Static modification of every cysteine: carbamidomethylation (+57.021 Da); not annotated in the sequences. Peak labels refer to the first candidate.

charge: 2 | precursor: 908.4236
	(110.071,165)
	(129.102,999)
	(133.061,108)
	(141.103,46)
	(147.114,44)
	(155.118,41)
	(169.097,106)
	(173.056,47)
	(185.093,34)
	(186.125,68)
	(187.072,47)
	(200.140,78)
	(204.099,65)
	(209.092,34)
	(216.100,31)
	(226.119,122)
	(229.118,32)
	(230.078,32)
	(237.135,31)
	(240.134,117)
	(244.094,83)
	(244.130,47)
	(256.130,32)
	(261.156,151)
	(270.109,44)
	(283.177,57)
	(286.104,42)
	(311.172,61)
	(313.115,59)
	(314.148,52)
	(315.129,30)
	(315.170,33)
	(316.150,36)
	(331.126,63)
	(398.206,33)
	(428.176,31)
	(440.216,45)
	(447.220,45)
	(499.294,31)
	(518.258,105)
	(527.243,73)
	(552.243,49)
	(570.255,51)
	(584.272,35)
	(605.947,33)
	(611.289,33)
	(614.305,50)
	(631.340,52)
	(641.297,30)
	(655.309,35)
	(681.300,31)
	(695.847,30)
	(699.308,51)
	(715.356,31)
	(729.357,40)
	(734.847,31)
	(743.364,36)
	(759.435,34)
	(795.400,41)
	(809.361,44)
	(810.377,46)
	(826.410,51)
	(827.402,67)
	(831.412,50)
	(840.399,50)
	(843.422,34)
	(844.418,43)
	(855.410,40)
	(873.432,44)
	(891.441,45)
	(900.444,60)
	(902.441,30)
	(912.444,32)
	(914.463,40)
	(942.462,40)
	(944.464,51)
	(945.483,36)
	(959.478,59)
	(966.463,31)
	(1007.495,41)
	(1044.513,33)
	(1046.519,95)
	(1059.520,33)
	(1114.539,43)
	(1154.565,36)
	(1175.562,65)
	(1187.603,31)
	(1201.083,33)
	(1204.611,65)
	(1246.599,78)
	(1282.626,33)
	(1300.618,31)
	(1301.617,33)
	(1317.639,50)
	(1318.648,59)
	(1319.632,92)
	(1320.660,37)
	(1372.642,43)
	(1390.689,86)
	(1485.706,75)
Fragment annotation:
y1 133.061
b2 173.056
y2-NH3 187.072
y2 204.099
a3 216.100
int PAA 240.134
b3 244.094
int ASP 256.130
int PAAA 311.172
b4-H2O 313.115
y3-H2O 314.148
y3-NH3 315.129
b4 331.126
b5 428.176
int PAAAE 440.216
b7-H2O 552.243
b7 570.255
b8 641.297
y15-NH3++ 734.847
y15++ 743.364
y7 831.412
y8 902.441
y9-NH3 942.462
y9 959.478
y10 1046.519
y11 1175.562
y12 1246.599
y13-NH3 1300.618
y13-NH3 isotope 1301.617
y13 1317.639
y13 isotope 1318.648
y15 1485.706
Leading candidate: GDASPAAAESGAKEELQAN 0.99
Modifications: none; Theoretical neutral mass: 1814.8282 Da; Precursor error: +2.4 ppm; Cleavages seen: 13 of 18; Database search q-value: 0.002; Source protein: Myristoylated alanine-rich C-kinase substrate (MARCKS, P29966); Taxon: Homo sapiens; Order not fixed by the main ion series: G1-D2, K13-Q17

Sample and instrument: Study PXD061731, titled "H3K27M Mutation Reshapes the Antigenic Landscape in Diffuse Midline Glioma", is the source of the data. Taxonomy: Homo sapiens. Conditions of this sample: strain: BT245; material: cells; genotype: H3K27M knockout (mutant H3F3A allele disrupted); health: diffuse midline glioma, H3K27-altered; treatment: untreated; medium: tumour stem medium; extract: HLA class I immunoprecipitation (W6/32). Prep note: protease digestion skipped. Acquisition: HCD on Orbitrap Exploris 480.